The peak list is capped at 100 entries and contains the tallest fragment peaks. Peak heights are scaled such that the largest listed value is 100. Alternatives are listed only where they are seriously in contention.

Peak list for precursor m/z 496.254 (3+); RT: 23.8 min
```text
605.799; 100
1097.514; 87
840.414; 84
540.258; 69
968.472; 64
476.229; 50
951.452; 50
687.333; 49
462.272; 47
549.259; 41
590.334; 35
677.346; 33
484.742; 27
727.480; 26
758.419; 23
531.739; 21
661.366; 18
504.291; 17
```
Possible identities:
1) LYIEQYEKDASK (0.99)
Mods: none | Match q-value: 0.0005 | Order not shown by the fragments: E7-K12
Explained peaks:
  476.229 y8-NH3++
  484.742 y8++
  540.258 y9-H2O++
  549.259 y9++
  605.799 y10++
  677.346 y6
  687.333 y11++
  840.414 y7
  951.452 y8-NH3
  968.472 y8
  1097.514 y9

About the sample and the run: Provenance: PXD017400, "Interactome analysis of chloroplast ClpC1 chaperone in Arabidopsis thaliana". The sample derives from Arabidopsis thaliana. Protein digestion was performed with trypsin. Measured on Q Exactive.